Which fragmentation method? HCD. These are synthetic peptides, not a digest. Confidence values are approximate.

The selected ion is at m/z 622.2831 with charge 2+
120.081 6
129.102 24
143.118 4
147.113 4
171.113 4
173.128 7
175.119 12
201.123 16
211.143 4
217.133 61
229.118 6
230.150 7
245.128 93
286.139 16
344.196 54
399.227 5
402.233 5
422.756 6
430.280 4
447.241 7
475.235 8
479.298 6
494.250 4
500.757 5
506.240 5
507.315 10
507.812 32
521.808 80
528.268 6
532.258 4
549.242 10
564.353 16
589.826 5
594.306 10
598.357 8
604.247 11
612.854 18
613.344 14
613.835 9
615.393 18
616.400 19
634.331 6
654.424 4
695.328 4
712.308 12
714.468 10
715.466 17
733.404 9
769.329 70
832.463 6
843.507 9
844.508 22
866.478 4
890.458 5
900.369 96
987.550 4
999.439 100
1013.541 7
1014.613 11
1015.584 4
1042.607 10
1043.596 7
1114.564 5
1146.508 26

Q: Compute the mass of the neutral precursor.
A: Computed: 1242.552 Da. Method: (m/z − 1.00728) × 2.

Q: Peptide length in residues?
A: Length: 10 residues.

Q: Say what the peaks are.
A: 175.119 [y1] | 549.242 [y4] | 712.308 [y5] | 769.329 [y6] | 900.369 [y7] | 999.439 [y8] | 1146.508 [y9] | 245.128 [b2] | 344.196 [b3] | 475.235 [b4] | 532.258 [b5] | 695.328 [b6] | 217.133 [a2] | 447.241 [a4] | 120.081 [imm F]

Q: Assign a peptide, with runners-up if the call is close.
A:
* PFVMGYMNER: almost certain, 99%
Likely interfering peptide: DLGLEVGKLAAR/2 at m/z 621.36, with 229.118 [b2] | 286.139 [b3] | 399.227 [b4] | 430.280 [y4] | 528.268 [b5] | 615.393 [y6] | 843.507 [y8]